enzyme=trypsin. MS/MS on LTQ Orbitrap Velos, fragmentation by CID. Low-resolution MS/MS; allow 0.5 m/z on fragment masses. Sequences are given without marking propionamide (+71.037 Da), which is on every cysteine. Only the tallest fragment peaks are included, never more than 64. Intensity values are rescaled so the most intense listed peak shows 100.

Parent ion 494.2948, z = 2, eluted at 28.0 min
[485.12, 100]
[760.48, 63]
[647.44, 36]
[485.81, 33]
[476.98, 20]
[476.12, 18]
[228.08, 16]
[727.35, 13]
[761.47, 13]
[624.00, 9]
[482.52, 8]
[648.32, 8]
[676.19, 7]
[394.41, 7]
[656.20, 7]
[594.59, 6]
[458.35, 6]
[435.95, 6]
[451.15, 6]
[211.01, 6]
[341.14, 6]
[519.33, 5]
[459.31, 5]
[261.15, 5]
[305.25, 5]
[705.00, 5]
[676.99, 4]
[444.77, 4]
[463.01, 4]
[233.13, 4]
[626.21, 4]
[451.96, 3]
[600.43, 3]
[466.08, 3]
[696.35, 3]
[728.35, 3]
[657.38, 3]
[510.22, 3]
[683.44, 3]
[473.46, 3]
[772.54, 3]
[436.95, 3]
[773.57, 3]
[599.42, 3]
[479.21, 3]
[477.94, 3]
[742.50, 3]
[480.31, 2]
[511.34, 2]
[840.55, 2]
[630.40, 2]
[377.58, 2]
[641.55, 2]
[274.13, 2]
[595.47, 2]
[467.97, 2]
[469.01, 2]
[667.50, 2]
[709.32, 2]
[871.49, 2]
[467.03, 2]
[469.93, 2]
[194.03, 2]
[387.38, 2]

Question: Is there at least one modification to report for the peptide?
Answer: No.

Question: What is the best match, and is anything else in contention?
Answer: VQIQTLTGK
Conf.: 98%

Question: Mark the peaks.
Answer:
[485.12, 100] precursor-H2O(2+)
[760.48, 63] y7
[647.44, 36] y6
[485.81, 33] unassigned
[476.98, 20] unassigned
[476.12, 18] unassigned
[228.08, 16] b2
[727.35, 13] unassigned
[761.47, 13] y7 isotope
[624.00, 9] unassigned
[482.52, 8] unassigned
[648.32, 8] y6 isotope
[676.19, 7] unassigned
[394.41, 7] unassigned
[656.20, 7] unassigned
[594.59, 6] unassigned
[458.35, 6] unassigned
[435.95, 6] unassigned
[451.15, 6] unassigned
[211.01, 6] unassigned
[341.14, 6] b3
[519.33, 5] y5
[459.31, 5] unassigned
[261.15, 5] unassigned
[305.25, 5] y3
[705.00, 5] unassigned
[676.99, 4] unassigned
[444.77, 4] unassigned
[463.01, 4] unassigned
[233.13, 4] unassigned
[626.21, 4] unassigned
[451.96, 3] unassigned
[600.43, 3] unassigned
[466.08, 3] unassigned
[696.35, 3] unassigned
[728.35, 3] unassigned
[657.38, 3] unassigned
[510.22, 3] unassigned
[683.44, 3] b6
[473.46, 3] unassigned
[772.54, 3] unassigned
[436.95, 3] unassigned
[773.57, 3] unassigned
[599.42, 3] unassigned
[479.21, 3] unassigned
[477.94, 3] unassigned
[742.50, 3] y7-H2O
[480.31, 2] unassigned
[511.34, 2] unassigned
[840.55, 2] unassigned
[630.40, 2] y6-NH3
[377.58, 2] unassigned
[641.55, 2] unassigned
[274.13, 2] unassigned
[595.47, 2] unassigned
[467.97, 2] unassigned
[469.01, 2] unassigned
[667.50, 2] unassigned
[709.32, 2] unassigned
[871.49, 2] y8-NH3
[467.03, 2] unassigned
[469.93, 2] unassigned
[194.03, 2] unassigned
[387.38, 2] unassigned

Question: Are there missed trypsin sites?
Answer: There are none.

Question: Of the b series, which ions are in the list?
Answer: b2, b3 and b6.